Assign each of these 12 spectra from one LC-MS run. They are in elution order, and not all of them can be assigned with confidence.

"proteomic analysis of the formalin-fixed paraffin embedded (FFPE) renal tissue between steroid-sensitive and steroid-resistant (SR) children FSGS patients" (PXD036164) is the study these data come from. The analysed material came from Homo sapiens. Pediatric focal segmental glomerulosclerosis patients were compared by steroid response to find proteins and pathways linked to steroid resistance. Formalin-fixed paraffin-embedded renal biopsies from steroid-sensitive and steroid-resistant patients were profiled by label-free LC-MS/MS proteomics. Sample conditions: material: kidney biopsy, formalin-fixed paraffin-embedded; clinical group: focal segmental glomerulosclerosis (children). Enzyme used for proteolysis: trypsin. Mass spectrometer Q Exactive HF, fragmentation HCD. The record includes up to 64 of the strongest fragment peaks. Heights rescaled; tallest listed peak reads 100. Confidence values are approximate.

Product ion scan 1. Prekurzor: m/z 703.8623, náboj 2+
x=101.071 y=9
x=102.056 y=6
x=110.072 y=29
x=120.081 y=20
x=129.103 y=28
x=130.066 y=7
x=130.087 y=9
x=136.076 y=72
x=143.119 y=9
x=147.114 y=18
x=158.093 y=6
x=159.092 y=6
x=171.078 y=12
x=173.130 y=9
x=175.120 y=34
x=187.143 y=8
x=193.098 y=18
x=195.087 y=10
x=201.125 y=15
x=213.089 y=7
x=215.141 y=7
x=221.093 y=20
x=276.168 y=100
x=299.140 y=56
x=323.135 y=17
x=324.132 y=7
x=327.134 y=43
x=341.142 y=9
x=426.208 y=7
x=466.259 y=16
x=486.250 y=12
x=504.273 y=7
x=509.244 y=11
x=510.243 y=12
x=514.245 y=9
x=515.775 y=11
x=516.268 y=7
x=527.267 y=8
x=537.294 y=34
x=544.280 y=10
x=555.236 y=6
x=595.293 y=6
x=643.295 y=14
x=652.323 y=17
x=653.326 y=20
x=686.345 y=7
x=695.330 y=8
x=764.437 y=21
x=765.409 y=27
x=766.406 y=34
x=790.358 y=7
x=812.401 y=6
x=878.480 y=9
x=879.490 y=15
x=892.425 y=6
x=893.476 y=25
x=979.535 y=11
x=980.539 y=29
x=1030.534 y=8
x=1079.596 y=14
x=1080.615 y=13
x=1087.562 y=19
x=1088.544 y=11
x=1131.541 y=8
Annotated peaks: {"y2+": 276.168, "imm. Y": 136.076, "y1+": 175.120, "imm. H": 110.072, "y7+": 893.476, "y6+": 764.437, "imm. F": 120.081, "b2+": 221.093, "y9+": 1087.562, "a2+": 193.098, "b6+": 643.295, "a5+": 486.250, "y8++": 515.775, "y9++": 544.280, "GH internal": 195.087, "b5+": 514.245, "b10+": 1131.541, "HEFI internal": 527.267, "y8+": 1030.534, "GHE internal": 324.132, "y4+": 504.273, "b7+": 790.358, "imm. E": 102.056, "y1-NH3+": 158.093}
Match: GYVGHEFILDTR
Reliability: almost certain
PTMs: none
Bonds covered: 9 of 11
Precursor neutral mass: 1405.710 Da
Order not fixed by the main ion series: G1-Y2, L9-D10

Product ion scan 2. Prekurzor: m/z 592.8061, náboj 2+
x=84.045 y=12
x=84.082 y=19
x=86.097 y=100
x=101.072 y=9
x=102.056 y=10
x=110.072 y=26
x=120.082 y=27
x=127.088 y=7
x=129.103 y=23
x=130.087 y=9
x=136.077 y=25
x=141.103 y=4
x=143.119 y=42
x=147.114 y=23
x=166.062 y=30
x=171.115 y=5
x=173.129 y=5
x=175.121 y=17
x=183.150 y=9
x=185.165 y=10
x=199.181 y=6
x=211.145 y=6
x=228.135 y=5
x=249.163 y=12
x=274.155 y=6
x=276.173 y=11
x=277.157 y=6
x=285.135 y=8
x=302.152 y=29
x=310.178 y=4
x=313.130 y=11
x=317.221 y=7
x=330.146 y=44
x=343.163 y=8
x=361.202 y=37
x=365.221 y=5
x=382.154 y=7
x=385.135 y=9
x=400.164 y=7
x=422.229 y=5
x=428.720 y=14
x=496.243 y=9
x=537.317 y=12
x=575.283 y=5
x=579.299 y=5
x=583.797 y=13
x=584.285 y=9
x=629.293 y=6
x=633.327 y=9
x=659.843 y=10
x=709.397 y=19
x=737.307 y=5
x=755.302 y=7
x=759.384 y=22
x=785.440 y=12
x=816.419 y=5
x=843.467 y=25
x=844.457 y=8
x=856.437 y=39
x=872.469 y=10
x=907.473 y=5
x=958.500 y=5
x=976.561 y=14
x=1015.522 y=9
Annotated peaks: {"imm. L/I": 86.097, "b1+": 166.062, "imm. F": 120.082, "imm. H": 110.072, "y1+": 147.114, "y1-H2O+": 129.103, "imm. K-NH3": 84.082, "prec-H2O++": 583.797, "imm. E-H2O": 84.045, "y7+": 785.440, "b2+": 313.130, "imm. E": 102.056, "y8+": 872.469, "prec-NH3++": 584.285, "y1-NH3+": 130.087, "a2+": 285.135, "b3-H2O+": 382.154, "y3+": 317.221, "b3+": 400.164, "b6+": 755.302}
Match: (+27.99)-HFSPEEIAVK
Reliability: highly likely
PTMs: formylation on the N-terminus
Bonds covered: 6 of 9
Precursor neutral mass: 1183.598 Da
Order not fixed by the main ion series: P4-E6, A8-V9

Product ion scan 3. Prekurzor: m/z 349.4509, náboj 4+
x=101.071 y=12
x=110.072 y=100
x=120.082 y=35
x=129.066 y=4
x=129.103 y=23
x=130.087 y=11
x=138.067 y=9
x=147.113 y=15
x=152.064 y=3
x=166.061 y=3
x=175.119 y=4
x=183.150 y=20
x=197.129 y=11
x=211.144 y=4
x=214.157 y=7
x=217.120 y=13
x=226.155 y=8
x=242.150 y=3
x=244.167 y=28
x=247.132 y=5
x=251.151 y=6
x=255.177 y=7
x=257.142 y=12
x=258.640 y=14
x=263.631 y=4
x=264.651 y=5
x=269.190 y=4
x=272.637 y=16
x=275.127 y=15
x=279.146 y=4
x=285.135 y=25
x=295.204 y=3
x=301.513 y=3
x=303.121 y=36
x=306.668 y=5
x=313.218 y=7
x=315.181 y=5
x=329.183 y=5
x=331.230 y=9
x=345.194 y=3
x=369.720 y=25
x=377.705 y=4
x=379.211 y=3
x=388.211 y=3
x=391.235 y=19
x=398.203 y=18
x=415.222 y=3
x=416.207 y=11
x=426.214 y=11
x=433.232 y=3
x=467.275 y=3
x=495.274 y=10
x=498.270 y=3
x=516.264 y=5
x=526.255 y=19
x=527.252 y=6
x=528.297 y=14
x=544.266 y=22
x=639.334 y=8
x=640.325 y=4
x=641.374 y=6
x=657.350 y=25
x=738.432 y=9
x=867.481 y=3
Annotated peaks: {"imm. H": 110.072, "b2+": 303.121, "imm. F": 120.082, "y2+": 244.167, "b5+": 657.350, "HF internal": 285.135, "y6++": 369.720, "y1-H2O+": 129.103, "b4+": 544.266, "IP-CO internal": 183.150, "b4-H2O+": 526.255, "y3+": 391.235, "b4++": 272.637, "y1+": 147.113, "a2+": 275.127, "y4+": 528.297, "imm. Q": 101.071, "HF-CO internal": 257.142, "b3+": 416.207, "y1-NH3+": 130.087, "PIHF internal": 495.274, "a1+": 138.067, "y6+": 738.432, "y2-H2O+": 226.155, "b5-H2O+": 639.334, "LQ-CO internal": 214.157, "y5+": 641.374, "HL internal": 251.151, "y4++": 264.651, "b5++": 329.183, "b5-NH3+": 640.325, "IP internal": 211.144, "b4-H2O++": 263.631, "b6++": 377.705, "HLQ internal": 379.211, "LQ internal": 242.150, "b7+": 867.481, "b1+": 166.061, "b2++": 152.064, "a3+": 388.211, "prec-NH3++++": 345.194}
Match: (+27.99)-HHLQIPIHFPK
Reliability: highly likely
PTMs: formylation on the N-terminus
Bonds covered: 10 of 10
Precursor neutral mass: 1393.774 Da
Order not fixed by the main ion series: none

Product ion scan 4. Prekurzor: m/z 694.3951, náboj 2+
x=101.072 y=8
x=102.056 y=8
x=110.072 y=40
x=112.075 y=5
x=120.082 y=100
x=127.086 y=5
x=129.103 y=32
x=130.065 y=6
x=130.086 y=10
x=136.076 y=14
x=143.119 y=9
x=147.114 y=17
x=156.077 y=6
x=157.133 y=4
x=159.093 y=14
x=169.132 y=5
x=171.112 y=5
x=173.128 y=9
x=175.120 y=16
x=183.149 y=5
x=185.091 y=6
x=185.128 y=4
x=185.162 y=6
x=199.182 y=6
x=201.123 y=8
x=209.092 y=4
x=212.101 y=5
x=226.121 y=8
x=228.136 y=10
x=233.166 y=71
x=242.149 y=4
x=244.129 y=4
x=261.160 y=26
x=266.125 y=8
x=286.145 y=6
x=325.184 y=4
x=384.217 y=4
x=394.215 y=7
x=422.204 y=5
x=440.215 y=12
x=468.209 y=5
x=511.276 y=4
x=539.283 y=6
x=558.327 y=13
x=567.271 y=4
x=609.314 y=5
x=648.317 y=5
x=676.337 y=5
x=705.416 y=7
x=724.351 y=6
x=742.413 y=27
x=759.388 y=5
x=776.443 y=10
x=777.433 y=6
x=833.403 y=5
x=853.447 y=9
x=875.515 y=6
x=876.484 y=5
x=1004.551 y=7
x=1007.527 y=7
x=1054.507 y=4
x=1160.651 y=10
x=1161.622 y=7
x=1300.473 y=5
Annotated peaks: {"imm. F": 120.082, "y1+": 175.120, "y7+": 776.443, "y10+": 1160.651, "b2+": 228.136, "imm. E": 102.056, "imm. Q": 101.072, "y6+": 705.416, "y9+": 1004.551, "y8+": 875.515, "b3+": 384.217}
Match: VQK(+27.99)EVAGFVLNR
Reliability: more likely than not
Precursor neutral mass: 1386.776 Da

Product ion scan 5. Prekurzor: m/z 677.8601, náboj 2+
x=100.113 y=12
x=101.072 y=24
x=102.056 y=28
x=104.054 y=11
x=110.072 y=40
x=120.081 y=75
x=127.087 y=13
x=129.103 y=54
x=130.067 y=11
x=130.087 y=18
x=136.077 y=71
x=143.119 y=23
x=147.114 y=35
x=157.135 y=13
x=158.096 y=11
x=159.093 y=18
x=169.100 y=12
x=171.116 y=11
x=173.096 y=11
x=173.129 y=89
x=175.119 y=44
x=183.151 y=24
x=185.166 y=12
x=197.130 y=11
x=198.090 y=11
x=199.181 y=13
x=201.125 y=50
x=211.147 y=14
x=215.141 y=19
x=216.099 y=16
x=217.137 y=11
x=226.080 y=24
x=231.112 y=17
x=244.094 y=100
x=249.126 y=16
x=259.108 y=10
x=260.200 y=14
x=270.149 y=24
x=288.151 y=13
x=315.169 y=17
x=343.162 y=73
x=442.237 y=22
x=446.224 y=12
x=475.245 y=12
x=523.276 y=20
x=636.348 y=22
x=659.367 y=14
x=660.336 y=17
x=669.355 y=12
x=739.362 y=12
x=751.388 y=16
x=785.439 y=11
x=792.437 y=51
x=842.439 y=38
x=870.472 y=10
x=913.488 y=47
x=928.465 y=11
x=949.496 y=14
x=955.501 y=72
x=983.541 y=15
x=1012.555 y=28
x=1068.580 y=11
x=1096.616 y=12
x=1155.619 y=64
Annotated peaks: {"b2+": 244.094, "imm. F": 120.081, "b3+": 343.162, "imm. Y": 136.077, "y1-H2O+": 129.103, "y8+": 913.488, "y7+": 842.439, "y1+": 147.114, "y9+": 1012.555, "b2-H2O+": 226.080, "imm. Q": 101.072, "b4+": 442.237, "y1-NH3+": 130.087, "a3+": 315.169, "a2+": 216.099, "y2+": 260.200, "prec-NH3++": 669.355, "y6+": 785.439}
Match: (+27.99)-SQVVAGTNYFIK
Reliability: highly likely
PTMs: formylation on the N-terminus
Bonds covered: 7 of 11
Precursor neutral mass: 1353.706 Da
Order not fixed by the main ion series: S1-Q2, T7-F10

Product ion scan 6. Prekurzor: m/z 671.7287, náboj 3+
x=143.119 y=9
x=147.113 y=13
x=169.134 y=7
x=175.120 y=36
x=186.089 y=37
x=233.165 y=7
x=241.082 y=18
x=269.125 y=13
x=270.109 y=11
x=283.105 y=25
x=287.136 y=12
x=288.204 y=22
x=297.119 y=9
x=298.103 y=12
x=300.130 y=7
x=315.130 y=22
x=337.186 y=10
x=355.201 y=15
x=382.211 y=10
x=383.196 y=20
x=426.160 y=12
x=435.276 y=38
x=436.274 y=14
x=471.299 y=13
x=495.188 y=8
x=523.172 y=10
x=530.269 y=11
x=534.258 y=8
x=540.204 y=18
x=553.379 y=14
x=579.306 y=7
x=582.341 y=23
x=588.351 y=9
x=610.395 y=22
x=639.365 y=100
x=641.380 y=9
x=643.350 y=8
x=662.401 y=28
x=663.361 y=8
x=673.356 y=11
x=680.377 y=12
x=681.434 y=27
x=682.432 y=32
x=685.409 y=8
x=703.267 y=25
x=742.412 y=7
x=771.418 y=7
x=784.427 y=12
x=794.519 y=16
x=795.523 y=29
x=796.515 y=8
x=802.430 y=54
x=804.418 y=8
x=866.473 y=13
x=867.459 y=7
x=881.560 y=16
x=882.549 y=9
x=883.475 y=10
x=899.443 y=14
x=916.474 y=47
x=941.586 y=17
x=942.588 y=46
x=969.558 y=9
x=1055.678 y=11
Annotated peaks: {"y8+": 881.560, "y4+": 471.299, "y1+": 147.113, "a2+": 143.119, "b9+": 969.558, "b5+": 588.351, "b6+": 685.409, "b7+": 742.412}
Match: GIQK(+14.02)FPGINYPVLTPNLK
Reliability: less likely
Precursor neutral mass: 2012.164 Da

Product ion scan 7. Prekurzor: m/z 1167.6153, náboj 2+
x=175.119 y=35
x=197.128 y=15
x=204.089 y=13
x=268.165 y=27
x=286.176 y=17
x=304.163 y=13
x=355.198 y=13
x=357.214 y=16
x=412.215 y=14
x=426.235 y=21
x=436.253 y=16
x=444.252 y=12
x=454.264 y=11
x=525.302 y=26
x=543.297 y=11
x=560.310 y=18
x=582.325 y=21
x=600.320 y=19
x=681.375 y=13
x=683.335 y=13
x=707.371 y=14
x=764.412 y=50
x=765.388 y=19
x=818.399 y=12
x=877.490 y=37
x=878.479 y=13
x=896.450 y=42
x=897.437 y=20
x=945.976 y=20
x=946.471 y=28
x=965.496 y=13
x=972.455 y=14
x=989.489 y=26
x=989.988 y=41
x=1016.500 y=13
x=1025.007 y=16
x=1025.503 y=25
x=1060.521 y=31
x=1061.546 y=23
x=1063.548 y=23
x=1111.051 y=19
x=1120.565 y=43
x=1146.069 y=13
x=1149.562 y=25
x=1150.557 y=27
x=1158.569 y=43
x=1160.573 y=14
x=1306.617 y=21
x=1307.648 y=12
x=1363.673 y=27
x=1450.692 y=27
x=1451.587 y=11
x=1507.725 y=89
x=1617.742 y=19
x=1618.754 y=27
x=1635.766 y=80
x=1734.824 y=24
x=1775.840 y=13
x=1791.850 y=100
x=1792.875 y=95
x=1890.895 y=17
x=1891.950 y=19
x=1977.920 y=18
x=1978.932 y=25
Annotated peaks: {"y16+": 1791.850, "y13+": 1507.725, "y14+": 1635.766, "y6+": 764.412, "prec-H2O++": 1158.569, "y9+": 1120.565, "y16++": 896.450, "y18++ 13C": 989.988, "y7+": 877.490, "y1+": 175.119, "y20++": 1060.521, "y17++ 13C": 946.471, "y11+": 1363.673, "b3-H2O+": 268.165, "y14-NH3+": 1618.754, "y12+": 1450.692, "b6-H2O+": 525.302, "y18++": 989.489, "y19++ 13C": 1025.503, "y15+": 1734.824, "y8+": 1063.548, "b5-H2O+": 426.235, "b7-H2O+": 582.325, "y17++": 945.976, "y21++": 1111.051, "b7+": 600.320, "y4+": 560.310, "b3+": 286.176, "b4+": 357.214, "y19++": 1025.007, "b2-H2O+": 197.128, "y5+": 707.371, "y19-NH3++": 1016.500, "b8-H2O+": 681.375, "y2+": 304.163, "y14++": 818.399, "b5+": 444.252, "y4-NH3+": 543.297}
Match: LTAASVGVQGSGWGWLGFNK(+14.02)ER
Reliability: more likely than not
Other contenders: LTAASVGVQGSGWGWLGFNKE(+14.02)R (less likely)
Localization is not certain.
Precursor neutral mass: 2333.216 Da

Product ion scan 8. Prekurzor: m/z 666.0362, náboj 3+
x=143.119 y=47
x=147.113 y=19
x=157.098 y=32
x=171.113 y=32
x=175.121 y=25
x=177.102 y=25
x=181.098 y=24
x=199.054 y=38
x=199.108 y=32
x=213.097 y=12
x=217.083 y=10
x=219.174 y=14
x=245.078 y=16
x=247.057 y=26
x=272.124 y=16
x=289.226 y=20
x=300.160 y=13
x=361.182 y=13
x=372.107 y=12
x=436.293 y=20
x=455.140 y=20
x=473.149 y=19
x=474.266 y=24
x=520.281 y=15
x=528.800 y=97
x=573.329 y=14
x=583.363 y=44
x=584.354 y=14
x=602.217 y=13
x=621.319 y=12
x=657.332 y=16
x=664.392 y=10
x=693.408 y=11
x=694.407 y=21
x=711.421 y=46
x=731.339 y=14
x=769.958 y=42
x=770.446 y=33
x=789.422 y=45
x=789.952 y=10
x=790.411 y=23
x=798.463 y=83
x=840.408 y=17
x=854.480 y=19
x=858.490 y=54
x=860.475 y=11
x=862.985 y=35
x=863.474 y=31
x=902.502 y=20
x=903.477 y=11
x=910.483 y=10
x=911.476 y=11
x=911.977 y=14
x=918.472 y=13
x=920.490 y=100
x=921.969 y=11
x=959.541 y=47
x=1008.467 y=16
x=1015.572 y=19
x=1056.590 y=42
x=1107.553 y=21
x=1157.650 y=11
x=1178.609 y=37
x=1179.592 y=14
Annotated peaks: {"y17++": 920.490, "y15++": 798.463, "y7+": 789.422, "y14++": 769.958, "y16++": 862.985, "b2+": 157.098, "y1+": 175.121, "y3++": 181.098, "y4+": 474.266, "y8+": 902.502, "y16-NH3++": 854.480, "y9+": 1015.572, "b3+": 272.124, "y5+": 573.329, "y17-NH3++": 911.977, "y3+": 361.182, "b18++": 911.476, "y12++": 664.392, "y15-NH3++": 789.952}
Match: GVDEGPNGLK(+14.02)LISEVIGER
Reliability: highly likely
PTMs: methylation on K10
Bonds covered: 12 of 18
Precursor neutral mass: 1995.087 Da
Order not fixed by the main ion series: G1-V2, P6-N7, G8-K10, S13-E14, G17-E18

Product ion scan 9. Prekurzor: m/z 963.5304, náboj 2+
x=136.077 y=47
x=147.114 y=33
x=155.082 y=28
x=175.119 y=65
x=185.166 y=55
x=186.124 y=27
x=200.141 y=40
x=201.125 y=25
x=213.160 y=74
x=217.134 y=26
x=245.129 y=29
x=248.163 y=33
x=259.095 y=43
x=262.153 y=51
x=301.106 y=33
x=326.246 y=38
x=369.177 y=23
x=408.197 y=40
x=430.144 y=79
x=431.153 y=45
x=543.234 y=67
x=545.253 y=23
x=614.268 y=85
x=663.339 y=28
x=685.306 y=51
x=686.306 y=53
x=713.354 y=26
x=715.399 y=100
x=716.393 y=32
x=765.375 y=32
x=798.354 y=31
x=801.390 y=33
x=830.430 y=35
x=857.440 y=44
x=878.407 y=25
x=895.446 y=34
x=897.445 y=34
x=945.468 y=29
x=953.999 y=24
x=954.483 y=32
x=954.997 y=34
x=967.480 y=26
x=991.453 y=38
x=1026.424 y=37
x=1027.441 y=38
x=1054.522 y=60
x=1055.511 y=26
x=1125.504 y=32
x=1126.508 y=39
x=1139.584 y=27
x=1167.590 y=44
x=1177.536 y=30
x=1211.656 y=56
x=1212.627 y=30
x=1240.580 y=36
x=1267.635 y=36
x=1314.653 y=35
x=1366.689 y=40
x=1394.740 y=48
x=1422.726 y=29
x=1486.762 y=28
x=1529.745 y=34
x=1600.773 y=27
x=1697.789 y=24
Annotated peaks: {"y6+": 715.399, "b2+": 213.160, "y9+": 1054.522, "b11+": 1211.656, "a2+": 185.166, "y15++": 857.440, "y10+": 1167.590, "b3+": 326.246, "y11+": 1314.653, "y7+": 830.430, "y13+": 1529.745, "prec-NH3++": 954.997, "y1+": 147.114, "y2+": 248.163, "y13++": 765.375, "y14+": 1600.773, "y8+": 967.480, "y12-NH3++": 713.354}
Match: VILASQFLSHDPEQLTK
Reliability: almost certain
PTMs: none
Bonds covered: 11 of 16
Precursor neutral mass: 1925.046 Da
Order not fixed by the main ion series: V1-I2, S5-Q6, P12-L15

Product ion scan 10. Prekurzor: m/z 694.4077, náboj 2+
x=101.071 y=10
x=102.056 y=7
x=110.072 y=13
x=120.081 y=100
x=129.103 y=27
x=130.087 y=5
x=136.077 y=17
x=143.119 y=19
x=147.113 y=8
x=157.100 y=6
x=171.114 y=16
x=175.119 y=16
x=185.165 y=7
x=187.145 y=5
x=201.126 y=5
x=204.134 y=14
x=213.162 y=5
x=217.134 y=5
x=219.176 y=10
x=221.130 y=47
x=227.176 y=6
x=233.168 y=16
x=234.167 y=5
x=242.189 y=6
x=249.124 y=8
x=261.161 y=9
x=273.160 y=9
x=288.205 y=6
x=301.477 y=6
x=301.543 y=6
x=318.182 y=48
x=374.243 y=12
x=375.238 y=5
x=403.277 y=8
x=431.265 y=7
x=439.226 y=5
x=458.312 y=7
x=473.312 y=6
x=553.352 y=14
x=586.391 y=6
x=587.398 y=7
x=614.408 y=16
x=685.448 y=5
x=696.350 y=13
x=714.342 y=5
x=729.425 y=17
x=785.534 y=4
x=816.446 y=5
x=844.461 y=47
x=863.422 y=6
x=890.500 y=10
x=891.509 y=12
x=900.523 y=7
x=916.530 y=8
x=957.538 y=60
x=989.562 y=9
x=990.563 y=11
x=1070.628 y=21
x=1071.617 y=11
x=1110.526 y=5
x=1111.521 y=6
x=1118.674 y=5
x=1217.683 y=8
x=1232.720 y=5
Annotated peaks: {"imm. F": 120.081, "y8+": 957.538, "b3+": 318.182, "y7+": 844.461, "y9+": 1070.628, "a2+": 143.119, "y6+": 729.425, "b2+": 171.114, "y1+": 175.119, "y5+": 614.408, "LFI internal": 374.243, "LF internal": 261.161, "y10+": 1217.683, "y4+": 458.312, "b4+": 431.265, "y2+": 288.205, "II internal": 227.176}
Match: GLFIIDDK(+27.99)GILR
Reliability: highly likely
PTMs: formylation on K8
Bonds covered: 9 of 11
Precursor neutral mass: 1386.801 Da
Order not fixed by the main ion series: G1-L2, G9-I10

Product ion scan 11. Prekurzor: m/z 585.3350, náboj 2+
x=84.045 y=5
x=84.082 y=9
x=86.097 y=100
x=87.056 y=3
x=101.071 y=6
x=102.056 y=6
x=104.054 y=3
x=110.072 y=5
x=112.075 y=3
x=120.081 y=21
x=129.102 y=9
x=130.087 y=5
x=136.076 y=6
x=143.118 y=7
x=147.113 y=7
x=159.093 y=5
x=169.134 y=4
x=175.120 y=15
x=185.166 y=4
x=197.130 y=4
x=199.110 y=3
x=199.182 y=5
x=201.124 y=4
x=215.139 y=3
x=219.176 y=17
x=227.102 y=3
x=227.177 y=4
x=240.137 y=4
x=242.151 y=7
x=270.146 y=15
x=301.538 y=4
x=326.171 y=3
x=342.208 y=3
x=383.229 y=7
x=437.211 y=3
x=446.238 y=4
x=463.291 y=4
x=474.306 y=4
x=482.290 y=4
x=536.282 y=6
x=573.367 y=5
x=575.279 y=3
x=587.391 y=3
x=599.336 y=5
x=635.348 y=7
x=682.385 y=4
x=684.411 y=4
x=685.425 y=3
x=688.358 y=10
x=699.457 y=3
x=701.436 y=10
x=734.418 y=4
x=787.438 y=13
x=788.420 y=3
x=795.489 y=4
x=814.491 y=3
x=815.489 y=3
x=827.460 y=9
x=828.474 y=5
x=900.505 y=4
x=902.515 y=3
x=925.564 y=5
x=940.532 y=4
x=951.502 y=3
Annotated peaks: {"imm. L/I": 86.097, "b3+": 270.146, "y1+": 175.120, "y7+": 787.438, "y6+": 688.358, "b4+": 383.229, "a3+": 242.151, "imm. E": 102.056, "imm. E-H2O": 84.045, "y4+": 446.238, "y8+": 900.505, "b5+": 482.290, "y5+": 575.279}
Match: (+27.99)-GALIVLEGVDR
Reliability: more likely than not
Precursor neutral mass: 1168.655 Da

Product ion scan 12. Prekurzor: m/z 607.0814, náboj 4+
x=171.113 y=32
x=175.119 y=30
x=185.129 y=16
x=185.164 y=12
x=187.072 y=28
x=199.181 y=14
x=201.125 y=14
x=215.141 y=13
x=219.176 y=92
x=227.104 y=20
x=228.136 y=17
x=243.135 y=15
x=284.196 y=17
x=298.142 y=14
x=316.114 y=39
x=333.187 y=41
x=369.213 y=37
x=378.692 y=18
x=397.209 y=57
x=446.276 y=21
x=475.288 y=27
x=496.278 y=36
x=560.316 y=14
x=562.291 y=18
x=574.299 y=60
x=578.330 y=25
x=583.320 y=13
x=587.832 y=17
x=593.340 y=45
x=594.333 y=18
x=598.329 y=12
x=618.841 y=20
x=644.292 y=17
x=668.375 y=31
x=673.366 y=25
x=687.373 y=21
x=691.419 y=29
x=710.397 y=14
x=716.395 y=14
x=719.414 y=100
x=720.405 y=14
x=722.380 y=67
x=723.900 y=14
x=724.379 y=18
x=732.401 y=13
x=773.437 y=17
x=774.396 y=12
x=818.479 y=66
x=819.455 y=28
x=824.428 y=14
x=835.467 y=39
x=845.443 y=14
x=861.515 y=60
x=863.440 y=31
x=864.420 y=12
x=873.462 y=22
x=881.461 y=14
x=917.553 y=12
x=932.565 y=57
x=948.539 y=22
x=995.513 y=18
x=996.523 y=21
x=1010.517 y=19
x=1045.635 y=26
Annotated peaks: {"y5+": 574.299, "b8+": 863.440, "y11++": 668.375, "y1+": 175.119, "y6+": 687.373, "y10++": 618.841, "y8+": 1010.517, "y9++": 562.291, "y13-NH3++": 773.437, "y12-NH3++": 723.900, "y7+": 881.461, "y12++": 732.401, "y7-NH3+": 864.420}
Match: KFDVNTSAVQVLIEH(+57.02)IGNLDR
Reliability: more likely than not
Precursor neutral mass: 2424.296 Da